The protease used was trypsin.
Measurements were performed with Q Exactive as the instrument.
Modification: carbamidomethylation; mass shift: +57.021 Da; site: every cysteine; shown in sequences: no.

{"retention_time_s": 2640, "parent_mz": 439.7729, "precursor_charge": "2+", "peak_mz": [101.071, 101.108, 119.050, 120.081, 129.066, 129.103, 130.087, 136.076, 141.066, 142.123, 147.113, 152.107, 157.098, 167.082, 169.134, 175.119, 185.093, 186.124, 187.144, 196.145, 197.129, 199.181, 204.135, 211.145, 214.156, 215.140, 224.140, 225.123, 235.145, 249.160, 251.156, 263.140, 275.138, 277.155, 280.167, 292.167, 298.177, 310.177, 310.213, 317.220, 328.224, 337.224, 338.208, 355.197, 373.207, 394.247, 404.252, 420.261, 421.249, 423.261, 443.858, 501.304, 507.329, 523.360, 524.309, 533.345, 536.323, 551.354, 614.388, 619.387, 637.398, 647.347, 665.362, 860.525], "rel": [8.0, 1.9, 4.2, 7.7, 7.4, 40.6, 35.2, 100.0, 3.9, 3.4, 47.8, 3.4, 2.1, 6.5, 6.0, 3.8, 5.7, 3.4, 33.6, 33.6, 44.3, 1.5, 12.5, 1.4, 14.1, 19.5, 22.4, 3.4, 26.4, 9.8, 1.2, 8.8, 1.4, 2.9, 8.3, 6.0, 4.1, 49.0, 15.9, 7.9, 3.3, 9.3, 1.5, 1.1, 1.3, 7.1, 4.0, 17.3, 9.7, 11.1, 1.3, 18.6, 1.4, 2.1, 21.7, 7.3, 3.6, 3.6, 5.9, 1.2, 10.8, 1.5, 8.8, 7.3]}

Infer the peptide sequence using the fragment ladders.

A neutral mass of 877.531 Da follows from the precursor at m/z 439.7729 with charge 2+.

y series, C-terminal residue first, counted from water plus a proton (19.018):
y1 147.113: +128.095 = K
y2 310.177: +163.064 = Y
y3 423.261: +113.084 = L/I
y4 524.309: +101.048 = T
y5 637.398: +113.089 = L/I
Interval from the last y ion to the full peptide (MH+): 241.14 = a mass that would fit L/I + Q

Combined: [241.14]LTLYK. These steps give only the mass of each gap. Any L could be I.

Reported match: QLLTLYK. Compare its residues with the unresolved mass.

QL accounts for the 241.14 gap (calc. 241.143).
Whole peptide: calculated 877.527 Da, measured 877.531.

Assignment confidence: 99%
Fragment matches:
101.071  a(1)
101.108  K immonium
129.103  y(1)-H2O
130.087  y(1)-NH3
136.076  Y immonium
147.113  y(1)
187.144  int(LT-CO)
197.129  int(LT-H2O)
214.156  a(2)
215.140  int(LT)
224.140  b(2)-H2O
225.123  b(2)-NH3
249.160  int(LY-CO)
277.155  int(LY)
292.167  y(2)-H2O
310.177  y(2)
310.213  int(LLT-H2O)
328.224  int(LLT)
337.224  b(3)-H2O
338.208  b(3)-NH3
423.261  y(3)
524.309  y(4)
551.354  b(5)-H2O
619.387  y(5)-H2O
637.398  y(5)
Apparently also in the isolation window: VYLPSLGK (2+, m/z 438.76): y(2) 204.135, b(2) 263.140, y(3) 317.220, y(4) 404.252, y(5) 501.304, y(6) 614.388